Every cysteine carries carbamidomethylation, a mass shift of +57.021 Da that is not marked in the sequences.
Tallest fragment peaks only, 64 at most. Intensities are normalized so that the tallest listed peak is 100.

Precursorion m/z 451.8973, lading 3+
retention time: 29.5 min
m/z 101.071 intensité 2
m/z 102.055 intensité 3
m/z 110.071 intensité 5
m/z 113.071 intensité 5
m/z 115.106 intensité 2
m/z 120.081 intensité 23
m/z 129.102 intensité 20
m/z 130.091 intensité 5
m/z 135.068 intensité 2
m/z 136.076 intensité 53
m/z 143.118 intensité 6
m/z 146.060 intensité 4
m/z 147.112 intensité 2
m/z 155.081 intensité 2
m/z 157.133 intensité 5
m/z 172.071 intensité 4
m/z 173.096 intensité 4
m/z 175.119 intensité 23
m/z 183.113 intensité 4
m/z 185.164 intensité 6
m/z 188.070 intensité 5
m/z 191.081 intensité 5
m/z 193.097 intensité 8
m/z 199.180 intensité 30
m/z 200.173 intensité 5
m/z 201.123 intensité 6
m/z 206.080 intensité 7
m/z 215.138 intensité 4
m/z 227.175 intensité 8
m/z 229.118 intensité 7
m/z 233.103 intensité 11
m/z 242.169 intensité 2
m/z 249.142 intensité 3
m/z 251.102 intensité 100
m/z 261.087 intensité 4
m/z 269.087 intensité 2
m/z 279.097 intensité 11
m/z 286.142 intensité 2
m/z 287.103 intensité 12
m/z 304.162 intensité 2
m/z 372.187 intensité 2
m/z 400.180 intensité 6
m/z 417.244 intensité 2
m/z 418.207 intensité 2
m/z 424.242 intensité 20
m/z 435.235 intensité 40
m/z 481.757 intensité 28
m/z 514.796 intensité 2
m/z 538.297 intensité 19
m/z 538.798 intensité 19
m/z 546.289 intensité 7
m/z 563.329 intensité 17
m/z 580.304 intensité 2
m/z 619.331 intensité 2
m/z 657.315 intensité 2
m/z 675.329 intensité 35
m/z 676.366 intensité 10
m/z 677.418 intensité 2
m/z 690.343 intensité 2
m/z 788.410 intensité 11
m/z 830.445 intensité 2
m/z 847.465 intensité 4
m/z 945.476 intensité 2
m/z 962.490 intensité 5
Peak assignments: 136.076 Imm-Y, 172.071 int GN, 175.119 y1, 201.123 int ID-CO, 229.118 int ID, 251.102 a2, 261.087 b2-H2O, 279.097 b2, 286.142 int IDG, 400.180 int IDGN, 418.207 y3-NH3, 424.242 y7²⁺, 435.235 y3, 481.757 y8²⁺, 538.297 y9²⁺, 538.798 y9²⁺+i, 563.329 y4, 830.445 y7-NH3, 945.476 y8-NH3
Plausible peptides:
1. DYIDGNLKPYR - high
PTMs: none
Elemental formula: C61H92N16O19
Calculated monoisotopic mass: 1352.6725 Da
Precursor error: -1.8 ppm
Share of listed intensity explained: 55%
Backbone bonds with an ion: 6 of 10
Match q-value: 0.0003
Residues whose order the peaks leave open: D1-Y2, G5-L7, P9-Y10

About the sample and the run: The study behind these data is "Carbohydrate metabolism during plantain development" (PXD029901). The sample material stems from Musa AAB Group. Recorded for this sample: material: fruit pulp; extract: phenol extraction, ammonium acetate precipitation, tryptic digest. Proteolysis was carried out with trypsin. Spectra were acquired on Q Exactive.